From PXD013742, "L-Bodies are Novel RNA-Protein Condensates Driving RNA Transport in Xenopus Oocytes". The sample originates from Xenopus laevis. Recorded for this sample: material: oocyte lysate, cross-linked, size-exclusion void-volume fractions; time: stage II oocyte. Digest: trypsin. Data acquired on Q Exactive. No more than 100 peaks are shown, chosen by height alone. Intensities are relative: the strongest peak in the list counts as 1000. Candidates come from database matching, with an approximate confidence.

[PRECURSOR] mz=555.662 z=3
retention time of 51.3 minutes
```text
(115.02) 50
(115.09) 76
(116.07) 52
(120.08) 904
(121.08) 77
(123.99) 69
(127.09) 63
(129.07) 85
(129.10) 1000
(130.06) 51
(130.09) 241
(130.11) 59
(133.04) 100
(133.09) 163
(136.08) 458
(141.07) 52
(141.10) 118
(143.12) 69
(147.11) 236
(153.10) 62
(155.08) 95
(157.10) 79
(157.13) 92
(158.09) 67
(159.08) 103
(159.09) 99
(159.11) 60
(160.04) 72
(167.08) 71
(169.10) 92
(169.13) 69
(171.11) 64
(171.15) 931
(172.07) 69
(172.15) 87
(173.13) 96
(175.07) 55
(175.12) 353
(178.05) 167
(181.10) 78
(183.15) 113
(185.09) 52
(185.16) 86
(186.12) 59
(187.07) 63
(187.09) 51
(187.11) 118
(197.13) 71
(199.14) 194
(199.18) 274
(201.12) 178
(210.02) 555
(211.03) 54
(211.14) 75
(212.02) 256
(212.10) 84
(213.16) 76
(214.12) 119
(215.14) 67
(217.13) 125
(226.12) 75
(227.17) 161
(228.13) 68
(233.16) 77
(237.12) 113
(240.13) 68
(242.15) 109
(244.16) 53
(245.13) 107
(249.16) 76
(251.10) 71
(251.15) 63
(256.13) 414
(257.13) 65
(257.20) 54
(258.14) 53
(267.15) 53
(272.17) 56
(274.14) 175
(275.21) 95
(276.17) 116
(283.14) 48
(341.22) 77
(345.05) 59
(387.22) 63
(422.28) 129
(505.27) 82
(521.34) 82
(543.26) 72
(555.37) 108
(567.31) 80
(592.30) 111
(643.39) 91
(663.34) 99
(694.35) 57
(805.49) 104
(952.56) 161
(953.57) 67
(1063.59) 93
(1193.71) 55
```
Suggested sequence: VVSSVLQFGNIVFKK
Estimated confidence: very high
Formula: C79H129N19O20
Theoretical neutral mass: 1663.9661 Da
Cleavages seen: 8 of 14
Species: Xenopus laevis
Order taken from the database: S3-V5, L6-Q7, G9-I11
Peaks accounted for: imm. F 120.08, imm. F iso1 121.08, y(1)-H2O 129.10, y(1)-NH3 130.09, y(1)-H2O iso1 130.11, y(1) 147.11, a(2) 171.15, a(2) iso1 172.15, b(2) 199.14, int(VSS-H2O) 256.13, int(VSS-H2O) iso1 257.13, y(2)-H2O 257.20, int(VSS) 274.14, y(2) 275.21, int(VLQ) 341.22, int(SSVL) 387.22, y(3) 422.28, y(4) 521.34, y(7) 805.49, y(8) 952.56, y(8) iso1 953.57, y(9)-NH3 1063.59, y(10) 1193.71